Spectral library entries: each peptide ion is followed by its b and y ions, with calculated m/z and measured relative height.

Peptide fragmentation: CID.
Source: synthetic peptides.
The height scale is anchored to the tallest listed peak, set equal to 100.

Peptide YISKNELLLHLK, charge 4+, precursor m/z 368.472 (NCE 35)
133.090  1 (y3³⁺)
147.113  1 (y1)
199.132  1 (y3²⁺)
208.479  1 (y5³⁺)
246.174  1 (y6³⁺)
246.644  1 (b4²⁺)
255.674  1 (y4²⁺)
260.197  1 (y2)
277.155  6 (b2)
289.188  1 (y7³⁺)
303.666  1 (b5²⁺)
312.216  3 (y5²⁺)
327.203  1 (y8³⁺)
364.187  1 (b3)
368.758  1 (y6²⁺)
369.901  1 (y9³⁺)
397.256  2 (y3)
398.912  100 (y10³⁺)
404.564  1 (b10³⁺)
424.729  1 (b7²⁺)
433.279  1 (y7²⁺)
436.606  19 (y11³⁺)
442.259  1 (b11³⁺)
481.271  1 (b8²⁺)
490.300  1 (y8²⁺)
492.282  1 (b4)
510.340  5 (y4)
554.348  1 (y9²⁺)
597.864  2 (y10²⁺)
606.325  1 (b5)
606.343  1 (b10²⁺)
623.424  3 (y5)
654.406  1 (y11²⁺)
735.367  1 (b6)
736.508  1 (y6)
848.451  1 (b7)
979.594  1 (y8)

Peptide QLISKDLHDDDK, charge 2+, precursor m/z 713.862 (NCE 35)
242.150  8 (b2)
262.140  75 (y2)
343.198  1 (b6²⁺)
355.234  21 (b3)
377.167  48 (y3)
429.185  14 (y7²⁺)
442.266  6 (b4)
468.269  8 (b8²⁺)
492.194  41 (y4)
493.233  14 (y8²⁺)
525.783  13 (b9²⁺)
536.749  17 (y9²⁺)
570.361  10 (b5)
583.296  16 (b10²⁺)
593.291  26 (y10²⁺)
629.253  33 (y5)
640.810  41 (b11²⁺)
649.833  100 (y11²⁺)
685.388  47 (b6)
742.337  57 (y6)
798.472  17 (b7)
857.364  36 (y7)
935.531  14 (b8)
985.458  20 (y8)
1050.558  38 (b9)
1072.491  52 (y9)
1165.585  48 (b10)
1185.575  38 (y10)
1280.612  17 (b11)
1298.659  10 (y11)

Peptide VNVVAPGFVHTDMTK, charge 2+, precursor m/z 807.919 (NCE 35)
248.160  1 (y2)
313.187  10 (b3)
379.201  3 (y3)
412.255  6 (b4)
416.205  2 (y7²⁺)
483.293  9 (b5)
489.739  2 (y8²⁺)
494.228  3 (y4)
518.250  3 (y9²⁺)
561.309  4 (b11²⁺)
566.776  11 (y10²⁺)
580.345  3 (b6)
595.276  5 (y5)
602.295  10 (y11²⁺)
637.367  9 (b7)
651.829  6 (y12²⁺)
684.342  6 (b13²⁺)
701.363  13 (y13²⁺)
732.334  9 (y6)
734.866  5 (b14²⁺)
758.385  6 (y14²⁺)
784.435  6 (b8)
831.403  6 (y7)
883.504  3 (b9)
978.471  11 (y8)
1020.562  3 (b10)
1035.493  9 (y9)
1121.610  4 (b11)
1132.546  100 (y10)
1203.583  32 (y11)
1236.637  2 (b12)
1302.651  13 (y12)
1367.678  2 (b13)
1401.719  1 (y13)
1468.725  4 (b14)
1515.762  1 (y14)

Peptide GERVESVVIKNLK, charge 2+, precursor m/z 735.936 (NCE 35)
260.197  5 (y2)
329.661  1 (b6²⁺)
343.172  5 (b3)
374.240  24 (y3)
379.196  1 (b7²⁺)
407.281  1 (y7²⁺)
428.730  3 (b8²⁺)
442.241  3 (b4)
485.272  6 (b9²⁺)
502.335  15 (y4)
515.319  2 (y9²⁺)
549.319  9 (b10²⁺)
571.283  19 (b5)
606.341  53 (b11²⁺)
615.419  18 (y5)
642.904  29 (y11²⁺)
658.315  9 (b6)
662.883  71 (b12²⁺)
707.425  21 (y12²⁺)
714.487  53 (y6)
757.384  24 (b7)
813.556  3 (y7)
856.452  65 (b8)
900.588  12 (y8)
969.536  100 (b9)
1029.630  6 (y9)
1097.631  67 (b10)
1128.699  6 (y10)
1211.674  8 (b11)
1284.800  1 (y11)
1324.758  5 (b12)

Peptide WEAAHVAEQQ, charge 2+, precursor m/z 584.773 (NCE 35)
275.135  14 (y2)
298.135  3 (b5²⁺)
316.129  38 (b2)
356.175  2 (y6²⁺)
387.166  14 (b3)
404.178  9 (y3)
427.212  4 (y8²⁺)
447.709  5 (b8²⁺)
458.203  15 (b4)
475.215  10 (y4)
511.738  100 (b9²⁺)
574.283  6 (y5)
595.262  11 (b5)
694.331  25 (b6)
711.342  7 (y6)
765.368  39 (b7)
782.379  7 (y7)
853.416  39 (y8)
894.410  47 (b8)
982.459  3 (y9)
1022.469  61 (b9)

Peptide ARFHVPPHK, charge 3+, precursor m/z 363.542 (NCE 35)
147.113  6 (y1)
188.111  1 (b3²⁺)
191.116  1 (y3²⁺)
228.146  1 (b2)
239.642  12 (y4²⁺)
256.640  12 (b4²⁺)
284.172  3 (y2)
289.176  5 (y5²⁺)
306.174  53 (b5²⁺)
354.701  37 (b6²⁺)
357.706  100 (y6²⁺)
375.214  3 (b3)
381.224  7 (y3)
403.227  3 (b7²⁺)
431.240  11 (y7²⁺)
471.756  10 (b8²⁺)
478.277  34 (y4)
509.291  2 (y8²⁺)
512.273  30 (b4)
577.346  1 (y5)
611.341  11 (b5)
708.394  1 (b6)
861.473  1 (y7)

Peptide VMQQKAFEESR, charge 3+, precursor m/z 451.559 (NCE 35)
175.119  1 (y1)
196.100  1 (y3²⁺)
231.116  17 (b2)
260.622  1 (y4²⁺)
262.151  5 (y2)
308.168  1 (b5²⁺)
334.156  6 (y5²⁺)
343.686  3 (b6²⁺)
359.175  4 (b3)
369.674  3 (y6²⁺)
391.194  6 (y3)
417.221  4 (b7²⁺)
433.722  6 (y7²⁺)
481.742  3 (b8²⁺)
487.233  2 (b4)
497.751  17 (y8²⁺)
520.236  11 (y4)
546.263  2 (b9²⁺)
561.781  100 (y9²⁺)
589.779  1 (b10²⁺)
615.328  1 (b5)
627.301  46 (y10²⁺)
667.305  6 (y5)
686.365  3 (b6)
738.342  2 (y6)
833.434  1 (b7)
866.437  1 (y7)
962.476  1 (b8)

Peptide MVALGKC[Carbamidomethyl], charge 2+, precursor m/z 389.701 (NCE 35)
179.048  3 (y1)
231.116  40 (b2)
239.128  1 (y4²⁺)
274.647  1 (y5²⁺)
302.153  12 (b3)
307.143  1 (y2)
324.181  1 (y6²⁺)
364.165  16 (y3)
415.237  7 (b4)
472.259  1 (b5)
477.249  13 (y4)
548.286  100 (y5)
600.354  3 (b6)
647.354  7 (y6)

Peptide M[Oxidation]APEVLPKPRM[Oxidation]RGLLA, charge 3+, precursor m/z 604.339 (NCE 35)
203.139  1 (y2)
219.080  6 (b2)
265.176  1 (y5²⁺)
316.133  1 (b3)
316.223  1 (y3)
373.245  1 (y4)
441.741  1 (b8²⁺)
445.175  1 (b4)
465.271  1 (y8²⁺)
490.268  1 (b9²⁺)
529.319  1 (y9²⁺)
529.346  1 (y5)
544.244  1 (b5)
568.318  3 (b10²⁺)
577.845  7 (y10²⁺)
634.387  6 (y11²⁺)
657.328  1 (b6)
676.381  1 (y6)
683.921  8 (y12²⁺)
719.887  1 (b12²⁺)
748.397  4 (b13²⁺)
748.443  4 (y13²⁺)
754.380  1 (b7)
796.969  100 (y14²⁺)
832.482  4 (y7)
832.487  4 (y15²⁺)
861.481  1 (b15²⁺)
882.475  1 (b8)
929.535  1 (y8)
1057.630  1 (y9)
1135.629  1 (b10)
1154.683  1 (y10)

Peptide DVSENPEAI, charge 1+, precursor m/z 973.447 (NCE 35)
302.135  1 (b3)
332.182  1 (y3)
429.234  58 (y4)
431.177  1 (b4)
543.277  19 (y5)
545.220  13 (b5)
642.273  3 (b6)
672.320  4 (y6)
759.352  25 (y7)
771.316  24 (b7)
842.353  100 (b8)
858.420  4 (y8)

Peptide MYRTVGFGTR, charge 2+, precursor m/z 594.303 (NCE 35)
175.119  12 (y1)
269.143  1 (y5²⁺)
276.167  3 (y2)
295.111  9 (b2)
326.168  1 (b5²⁺)
333.188  10 (y3)
354.679  1 (b6²⁺)
369.201  2 (y7²⁺)
428.213  2 (b7²⁺)
447.251  28 (y8²⁺)
451.212  39 (b3)
480.257  17 (y4)
507.247  11 (b9²⁺)
528.783  12 (y9²⁺)
537.278  71 (y5)
552.260  15 (b4)
636.346  39 (y6)
651.328  21 (b5)
708.350  29 (b6)
737.394  100 (y7)
855.418  36 (b7)
893.495  2 (y8)
912.440  20 (b8)
1013.487  35 (b9)
1056.558  1 (y9)

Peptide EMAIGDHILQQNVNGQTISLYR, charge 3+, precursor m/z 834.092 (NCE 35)
261.090  3 (b2)
269.653  1 (y4²⁺)
326.195  2 (y5²⁺)
332.127  3 (b3)
338.182  21 (y2)
434.205  1 (b8²⁺)
440.748  3 (y7²⁺)
445.212  6 (b4)
451.266  12 (y3)
469.259  3 (y8²⁺)
490.747  1 (b9²⁺)
502.233  1 (b5)
526.280  9 (y9²⁺)
538.298  59 (y4)
554.776  3 (b10²⁺)
617.260  3 (b6)
618.806  3 (b11²⁺)
632.836  5 (y11²⁺)
651.382  19 (y5)
675.827  25 (b12²⁺)
696.865  7 (y12²⁺)
725.361  100 (b13²⁺)
752.430  61 (y6)
754.319  9 (b7)
760.894  16 (y13²⁺)
782.383  36 (b14²⁺)
810.894  14 (b15²⁺)
817.436  23 (y14²⁺)
867.403  6 (b8)
874.923  25 (b16²⁺)
880.489  9 (y7)
925.447  16 (b17²⁺)
937.510  32 (y8)
942.508  3 (y16²⁺)
980.487  20 (b9)
981.989  32 (b18²⁺)
1025.505  7 (b19²⁺)
1028.532  16 (y18²⁺)
1051.553  99 (y9)
1082.047  20 (b20²⁺)
1085.074  7 (y19²⁺)
1108.546  15 (b10)
1120.593  13 (y20²⁺)
1150.621  13 (y10)
1163.578  13 (b21²⁺)
1236.604  6 (b11)
1264.664  9 (y11)
1350.647  5 (b12)
1392.723  2 (y12)
1449.715  6 (b13)
1520.782  4 (y13)
1620.780  1 (b15)
1748.839  1 (b16)